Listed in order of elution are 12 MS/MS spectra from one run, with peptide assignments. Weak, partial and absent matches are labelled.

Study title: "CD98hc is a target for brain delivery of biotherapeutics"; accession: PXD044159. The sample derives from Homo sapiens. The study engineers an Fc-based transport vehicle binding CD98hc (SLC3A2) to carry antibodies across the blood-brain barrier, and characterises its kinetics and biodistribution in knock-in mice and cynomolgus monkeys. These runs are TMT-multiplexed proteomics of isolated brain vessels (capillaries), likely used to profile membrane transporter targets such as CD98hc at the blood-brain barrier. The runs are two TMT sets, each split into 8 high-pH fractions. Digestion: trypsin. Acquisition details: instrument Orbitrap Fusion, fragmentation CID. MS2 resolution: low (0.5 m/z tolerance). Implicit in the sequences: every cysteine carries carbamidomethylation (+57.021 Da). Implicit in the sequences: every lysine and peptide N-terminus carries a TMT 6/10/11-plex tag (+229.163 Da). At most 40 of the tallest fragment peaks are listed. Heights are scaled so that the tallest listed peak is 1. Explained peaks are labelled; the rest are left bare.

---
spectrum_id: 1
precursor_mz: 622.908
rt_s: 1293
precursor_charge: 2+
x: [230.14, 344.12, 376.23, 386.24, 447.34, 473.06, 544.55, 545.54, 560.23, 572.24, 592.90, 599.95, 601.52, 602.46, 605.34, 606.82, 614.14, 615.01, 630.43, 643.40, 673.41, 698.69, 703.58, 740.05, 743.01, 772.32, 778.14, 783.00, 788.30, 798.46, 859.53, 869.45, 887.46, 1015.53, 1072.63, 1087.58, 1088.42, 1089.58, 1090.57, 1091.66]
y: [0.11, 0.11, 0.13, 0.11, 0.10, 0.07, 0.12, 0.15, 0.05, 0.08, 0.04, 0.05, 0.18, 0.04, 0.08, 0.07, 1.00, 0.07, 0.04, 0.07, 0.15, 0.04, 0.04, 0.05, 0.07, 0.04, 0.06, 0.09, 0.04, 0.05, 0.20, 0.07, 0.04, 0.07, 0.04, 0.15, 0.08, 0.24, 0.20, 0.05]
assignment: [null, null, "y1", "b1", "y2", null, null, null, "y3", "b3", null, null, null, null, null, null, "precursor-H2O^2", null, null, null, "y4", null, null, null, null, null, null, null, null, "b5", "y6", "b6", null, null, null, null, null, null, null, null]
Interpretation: RGEIIAK
How sure: 0.70
Next best: something unlisted 0.30

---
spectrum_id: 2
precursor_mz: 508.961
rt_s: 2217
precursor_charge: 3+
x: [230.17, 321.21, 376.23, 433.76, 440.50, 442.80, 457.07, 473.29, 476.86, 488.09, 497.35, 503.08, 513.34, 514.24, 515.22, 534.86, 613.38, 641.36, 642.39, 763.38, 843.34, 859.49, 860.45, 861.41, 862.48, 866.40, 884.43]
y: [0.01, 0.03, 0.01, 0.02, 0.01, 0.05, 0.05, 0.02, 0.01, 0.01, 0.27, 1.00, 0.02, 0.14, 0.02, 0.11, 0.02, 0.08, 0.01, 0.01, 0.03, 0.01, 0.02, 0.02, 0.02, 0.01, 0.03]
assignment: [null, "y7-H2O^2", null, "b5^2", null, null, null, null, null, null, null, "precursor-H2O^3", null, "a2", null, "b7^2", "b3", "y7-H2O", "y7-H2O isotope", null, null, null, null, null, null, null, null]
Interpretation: RRARPDSAPGGR
How sure: 0.75
Next best: RRARDPSAPGGR 0.05; something unlisted 0.20

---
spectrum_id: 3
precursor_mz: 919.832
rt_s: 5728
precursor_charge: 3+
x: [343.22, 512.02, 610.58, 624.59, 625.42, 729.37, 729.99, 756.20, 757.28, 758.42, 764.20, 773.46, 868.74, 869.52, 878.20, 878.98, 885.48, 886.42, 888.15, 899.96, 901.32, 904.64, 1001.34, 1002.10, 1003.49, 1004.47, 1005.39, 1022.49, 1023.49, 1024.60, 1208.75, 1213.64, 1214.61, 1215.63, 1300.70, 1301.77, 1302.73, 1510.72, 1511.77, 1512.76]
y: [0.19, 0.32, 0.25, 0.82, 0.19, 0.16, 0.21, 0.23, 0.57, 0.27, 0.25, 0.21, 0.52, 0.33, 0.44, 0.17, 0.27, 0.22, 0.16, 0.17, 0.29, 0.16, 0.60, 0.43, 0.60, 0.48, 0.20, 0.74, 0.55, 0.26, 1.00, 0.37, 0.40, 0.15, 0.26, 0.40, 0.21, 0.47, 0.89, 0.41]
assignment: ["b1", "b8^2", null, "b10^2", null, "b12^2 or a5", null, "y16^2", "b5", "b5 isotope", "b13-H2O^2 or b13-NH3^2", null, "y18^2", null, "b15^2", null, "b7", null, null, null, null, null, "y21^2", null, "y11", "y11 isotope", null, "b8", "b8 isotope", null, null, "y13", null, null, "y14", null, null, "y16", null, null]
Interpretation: LPTTDGAHPQPISPIPGGVSSSGLSR
How sure: 0.90

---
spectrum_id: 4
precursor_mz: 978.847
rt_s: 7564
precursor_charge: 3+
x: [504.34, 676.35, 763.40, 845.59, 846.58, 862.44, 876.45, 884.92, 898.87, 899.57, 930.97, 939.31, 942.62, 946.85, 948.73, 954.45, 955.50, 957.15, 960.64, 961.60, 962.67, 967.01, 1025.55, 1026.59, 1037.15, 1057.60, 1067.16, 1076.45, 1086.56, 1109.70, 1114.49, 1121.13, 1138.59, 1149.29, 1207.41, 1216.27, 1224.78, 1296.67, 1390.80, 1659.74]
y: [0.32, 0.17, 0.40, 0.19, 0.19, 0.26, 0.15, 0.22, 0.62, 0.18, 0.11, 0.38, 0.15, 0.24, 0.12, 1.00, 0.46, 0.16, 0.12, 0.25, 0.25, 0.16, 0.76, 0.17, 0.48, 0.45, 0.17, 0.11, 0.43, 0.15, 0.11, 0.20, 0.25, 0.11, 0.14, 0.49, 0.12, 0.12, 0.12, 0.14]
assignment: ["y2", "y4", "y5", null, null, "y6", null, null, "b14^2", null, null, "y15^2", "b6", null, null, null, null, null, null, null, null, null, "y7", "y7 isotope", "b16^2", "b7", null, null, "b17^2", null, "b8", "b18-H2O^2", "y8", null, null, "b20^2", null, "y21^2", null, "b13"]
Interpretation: LLVCNIDGCLTNGHIYVSGDQK
How sure: 0.99

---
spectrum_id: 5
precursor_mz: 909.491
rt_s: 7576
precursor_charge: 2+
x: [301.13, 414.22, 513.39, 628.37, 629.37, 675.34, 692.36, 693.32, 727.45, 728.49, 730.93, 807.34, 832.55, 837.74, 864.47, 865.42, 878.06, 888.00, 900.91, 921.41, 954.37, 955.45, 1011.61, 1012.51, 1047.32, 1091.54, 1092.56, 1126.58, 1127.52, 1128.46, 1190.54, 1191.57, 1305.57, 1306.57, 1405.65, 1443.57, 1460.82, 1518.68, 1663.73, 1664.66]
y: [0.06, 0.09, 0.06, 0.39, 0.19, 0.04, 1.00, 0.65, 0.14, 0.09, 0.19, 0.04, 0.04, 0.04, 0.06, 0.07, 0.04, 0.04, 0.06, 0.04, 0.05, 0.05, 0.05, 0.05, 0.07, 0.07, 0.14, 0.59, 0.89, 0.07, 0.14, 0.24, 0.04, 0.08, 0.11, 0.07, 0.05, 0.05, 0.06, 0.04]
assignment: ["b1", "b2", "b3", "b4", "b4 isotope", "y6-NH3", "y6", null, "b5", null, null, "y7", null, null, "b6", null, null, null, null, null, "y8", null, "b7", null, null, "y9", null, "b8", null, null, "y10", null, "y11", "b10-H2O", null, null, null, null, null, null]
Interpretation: AIVDVHFDPTTAFR
How sure: 0.99

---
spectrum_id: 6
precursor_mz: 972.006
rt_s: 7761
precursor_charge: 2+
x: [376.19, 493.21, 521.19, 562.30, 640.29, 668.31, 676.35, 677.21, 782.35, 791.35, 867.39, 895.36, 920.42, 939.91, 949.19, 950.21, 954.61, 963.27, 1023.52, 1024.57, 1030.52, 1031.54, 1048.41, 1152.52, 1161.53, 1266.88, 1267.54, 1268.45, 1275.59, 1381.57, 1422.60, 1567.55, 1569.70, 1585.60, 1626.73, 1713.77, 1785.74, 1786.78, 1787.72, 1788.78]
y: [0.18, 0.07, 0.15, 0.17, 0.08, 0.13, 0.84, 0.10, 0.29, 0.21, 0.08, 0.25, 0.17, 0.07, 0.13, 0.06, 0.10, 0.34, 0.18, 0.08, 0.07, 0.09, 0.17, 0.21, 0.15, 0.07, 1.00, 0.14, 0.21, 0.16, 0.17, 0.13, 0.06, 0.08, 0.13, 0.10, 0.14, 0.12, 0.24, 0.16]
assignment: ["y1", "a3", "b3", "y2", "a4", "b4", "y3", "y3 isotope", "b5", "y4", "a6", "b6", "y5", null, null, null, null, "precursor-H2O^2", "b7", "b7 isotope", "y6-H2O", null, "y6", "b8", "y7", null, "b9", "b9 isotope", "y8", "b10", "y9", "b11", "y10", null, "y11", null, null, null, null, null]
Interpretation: SGFFNLQEDNWK
How sure: 0.99

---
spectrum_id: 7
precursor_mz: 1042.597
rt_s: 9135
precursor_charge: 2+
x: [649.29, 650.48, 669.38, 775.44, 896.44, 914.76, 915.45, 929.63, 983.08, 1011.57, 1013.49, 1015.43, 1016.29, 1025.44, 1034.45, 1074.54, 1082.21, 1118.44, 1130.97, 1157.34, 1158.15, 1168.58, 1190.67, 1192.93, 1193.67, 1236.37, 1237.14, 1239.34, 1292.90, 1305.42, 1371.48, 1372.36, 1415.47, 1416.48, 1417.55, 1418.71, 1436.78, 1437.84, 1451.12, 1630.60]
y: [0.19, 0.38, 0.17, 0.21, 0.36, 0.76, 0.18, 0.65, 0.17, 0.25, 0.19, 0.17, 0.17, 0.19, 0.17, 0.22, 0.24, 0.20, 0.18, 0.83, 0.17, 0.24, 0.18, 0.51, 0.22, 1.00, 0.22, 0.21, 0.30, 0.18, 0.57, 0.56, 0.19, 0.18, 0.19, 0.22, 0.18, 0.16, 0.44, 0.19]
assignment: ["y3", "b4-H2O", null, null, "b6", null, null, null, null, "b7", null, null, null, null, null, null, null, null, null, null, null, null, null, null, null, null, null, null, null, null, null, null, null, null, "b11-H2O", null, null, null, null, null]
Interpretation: ILLVIDDAHTDWSK
How sure: 0.90

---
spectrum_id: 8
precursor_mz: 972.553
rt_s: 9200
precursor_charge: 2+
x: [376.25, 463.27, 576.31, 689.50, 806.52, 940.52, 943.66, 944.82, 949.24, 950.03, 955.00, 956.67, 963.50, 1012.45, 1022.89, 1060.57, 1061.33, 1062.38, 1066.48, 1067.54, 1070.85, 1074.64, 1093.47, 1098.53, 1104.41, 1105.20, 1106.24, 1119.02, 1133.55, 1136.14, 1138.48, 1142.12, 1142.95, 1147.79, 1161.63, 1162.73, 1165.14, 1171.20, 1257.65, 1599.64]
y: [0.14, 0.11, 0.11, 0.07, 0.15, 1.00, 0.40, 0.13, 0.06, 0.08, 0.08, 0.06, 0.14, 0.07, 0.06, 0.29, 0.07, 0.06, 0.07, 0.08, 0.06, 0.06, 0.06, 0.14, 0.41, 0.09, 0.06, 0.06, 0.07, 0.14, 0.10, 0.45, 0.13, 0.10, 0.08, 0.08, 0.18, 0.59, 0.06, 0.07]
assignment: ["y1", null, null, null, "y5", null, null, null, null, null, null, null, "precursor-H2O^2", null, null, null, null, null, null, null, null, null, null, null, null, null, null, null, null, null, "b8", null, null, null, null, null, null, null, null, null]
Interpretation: VIYAM(ox)AEDGLLFK
How sure: 0.50
Next best: EESARTPAAAGRAAK 0.10; something unlisted 0.40

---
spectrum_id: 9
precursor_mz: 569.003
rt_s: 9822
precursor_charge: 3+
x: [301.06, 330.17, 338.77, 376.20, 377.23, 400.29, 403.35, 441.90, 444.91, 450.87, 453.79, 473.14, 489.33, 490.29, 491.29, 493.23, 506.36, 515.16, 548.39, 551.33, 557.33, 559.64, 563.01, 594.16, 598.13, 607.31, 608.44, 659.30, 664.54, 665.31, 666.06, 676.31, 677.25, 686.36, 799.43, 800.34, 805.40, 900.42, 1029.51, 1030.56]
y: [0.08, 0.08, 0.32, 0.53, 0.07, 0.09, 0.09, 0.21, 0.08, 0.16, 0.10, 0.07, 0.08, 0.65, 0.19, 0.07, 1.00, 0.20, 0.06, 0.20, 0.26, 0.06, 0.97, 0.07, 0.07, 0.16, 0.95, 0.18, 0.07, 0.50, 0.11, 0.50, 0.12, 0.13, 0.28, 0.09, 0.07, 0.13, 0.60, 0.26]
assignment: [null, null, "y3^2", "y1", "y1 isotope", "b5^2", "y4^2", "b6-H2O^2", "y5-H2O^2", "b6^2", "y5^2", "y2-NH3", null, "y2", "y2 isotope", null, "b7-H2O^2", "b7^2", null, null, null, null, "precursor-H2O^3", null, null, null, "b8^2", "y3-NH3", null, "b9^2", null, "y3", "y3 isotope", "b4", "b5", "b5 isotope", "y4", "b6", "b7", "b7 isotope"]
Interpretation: IETLLTEWNK
How sure: 0.99

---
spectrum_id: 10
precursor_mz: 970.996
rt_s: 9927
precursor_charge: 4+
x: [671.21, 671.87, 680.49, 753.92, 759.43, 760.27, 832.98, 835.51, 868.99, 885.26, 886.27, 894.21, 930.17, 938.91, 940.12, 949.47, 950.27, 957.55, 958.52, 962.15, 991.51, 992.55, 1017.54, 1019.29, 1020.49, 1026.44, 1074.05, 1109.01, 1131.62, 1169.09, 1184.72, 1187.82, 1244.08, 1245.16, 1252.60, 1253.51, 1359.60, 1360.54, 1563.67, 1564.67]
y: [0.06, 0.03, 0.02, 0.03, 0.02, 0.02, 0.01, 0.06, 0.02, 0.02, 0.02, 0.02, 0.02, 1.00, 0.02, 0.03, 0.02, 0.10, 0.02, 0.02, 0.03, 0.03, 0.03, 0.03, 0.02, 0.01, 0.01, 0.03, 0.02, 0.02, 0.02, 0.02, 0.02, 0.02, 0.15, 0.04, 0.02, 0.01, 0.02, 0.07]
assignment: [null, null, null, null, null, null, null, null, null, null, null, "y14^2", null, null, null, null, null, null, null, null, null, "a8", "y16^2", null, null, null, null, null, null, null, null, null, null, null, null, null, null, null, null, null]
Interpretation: IESSSSTVAEGQTLDLSCVVAGQAHAQVTWYK
How sure: 0.90

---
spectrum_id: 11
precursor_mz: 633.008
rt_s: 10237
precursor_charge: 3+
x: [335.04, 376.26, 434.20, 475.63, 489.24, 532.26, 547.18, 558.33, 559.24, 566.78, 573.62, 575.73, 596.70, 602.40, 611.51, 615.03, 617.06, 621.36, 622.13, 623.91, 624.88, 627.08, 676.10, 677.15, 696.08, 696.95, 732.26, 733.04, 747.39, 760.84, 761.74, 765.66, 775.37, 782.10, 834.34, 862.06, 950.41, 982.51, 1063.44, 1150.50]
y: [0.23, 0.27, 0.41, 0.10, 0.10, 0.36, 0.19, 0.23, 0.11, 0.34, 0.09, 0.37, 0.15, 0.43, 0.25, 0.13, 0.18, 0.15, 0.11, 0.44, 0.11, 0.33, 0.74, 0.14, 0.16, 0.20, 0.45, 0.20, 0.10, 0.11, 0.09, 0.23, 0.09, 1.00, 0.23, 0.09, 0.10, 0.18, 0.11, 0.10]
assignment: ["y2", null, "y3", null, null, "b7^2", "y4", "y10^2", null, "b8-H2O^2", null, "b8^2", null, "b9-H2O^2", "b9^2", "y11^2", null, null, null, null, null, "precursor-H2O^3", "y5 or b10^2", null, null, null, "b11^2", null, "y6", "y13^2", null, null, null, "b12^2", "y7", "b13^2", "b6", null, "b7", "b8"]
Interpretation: FYELPALSAEIVCR
How sure: 0.99

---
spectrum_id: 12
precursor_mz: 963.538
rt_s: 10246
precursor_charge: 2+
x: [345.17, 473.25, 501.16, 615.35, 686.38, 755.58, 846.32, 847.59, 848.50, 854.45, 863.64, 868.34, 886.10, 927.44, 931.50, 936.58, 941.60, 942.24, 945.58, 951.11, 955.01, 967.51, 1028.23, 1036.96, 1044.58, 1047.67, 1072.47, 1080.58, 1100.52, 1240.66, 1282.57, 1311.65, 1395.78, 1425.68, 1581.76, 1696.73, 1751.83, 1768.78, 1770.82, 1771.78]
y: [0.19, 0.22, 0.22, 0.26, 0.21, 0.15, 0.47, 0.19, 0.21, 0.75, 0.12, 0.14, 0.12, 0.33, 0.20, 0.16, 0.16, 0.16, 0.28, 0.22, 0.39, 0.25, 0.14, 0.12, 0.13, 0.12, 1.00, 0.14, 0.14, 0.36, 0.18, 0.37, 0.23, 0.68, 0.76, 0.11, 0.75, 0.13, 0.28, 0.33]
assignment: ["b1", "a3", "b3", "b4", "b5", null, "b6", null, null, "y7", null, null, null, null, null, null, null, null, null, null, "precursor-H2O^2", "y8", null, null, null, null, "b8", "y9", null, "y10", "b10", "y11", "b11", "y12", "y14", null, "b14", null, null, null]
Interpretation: DGVNACILPLLQIDR
How sure: 0.99